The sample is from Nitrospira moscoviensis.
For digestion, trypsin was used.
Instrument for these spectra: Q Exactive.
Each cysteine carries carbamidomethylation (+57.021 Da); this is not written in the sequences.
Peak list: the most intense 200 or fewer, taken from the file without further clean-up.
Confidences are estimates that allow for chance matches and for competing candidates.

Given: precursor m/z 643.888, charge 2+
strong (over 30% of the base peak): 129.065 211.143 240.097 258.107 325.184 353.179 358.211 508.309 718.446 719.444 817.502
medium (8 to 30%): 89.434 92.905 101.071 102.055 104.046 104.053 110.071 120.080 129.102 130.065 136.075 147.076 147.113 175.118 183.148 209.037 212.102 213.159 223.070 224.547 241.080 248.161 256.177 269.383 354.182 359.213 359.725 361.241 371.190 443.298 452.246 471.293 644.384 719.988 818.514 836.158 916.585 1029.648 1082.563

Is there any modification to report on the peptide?
No modification to report.

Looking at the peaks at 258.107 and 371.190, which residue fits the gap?
Subtraction gives 113.083, which matches the residue mass of leucine or isoleucine (L/I) (113.084).

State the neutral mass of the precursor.
Result 1285.761 Da; calc: (m/z − 1.00728) × 2.

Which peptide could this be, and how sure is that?
EQIVVPLFLTK
Posterior probability: 99%
Competing matches: nothing close

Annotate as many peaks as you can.
101.071 = Q immonium, 102.055 = a1, 120.080 = F immonium, 129.102 = y1-H2O, 147.113 = y1, 183.148 = internal PL-CO, 211.143 = internal PL, 213.159 = internal IV, 240.097 = b2-H2O, 241.080 = b2-NH3, 248.161 = y2, 258.107 = b2, 353.179 = b3-H2O, 354.182 = b3-H2O iso1, 358.211 = internal PLF, 359.213 = internal PLF iso1, 359.725 = y6²⁺, 361.241 = y3, 371.190 = b3, 452.246 = b4-H2O, 471.293 = internal PLFL, 508.309 = y4, 718.446 = y6, 719.444 = y6 iso1, 817.502 = y7, 916.585 = y8, 1029.648 = y9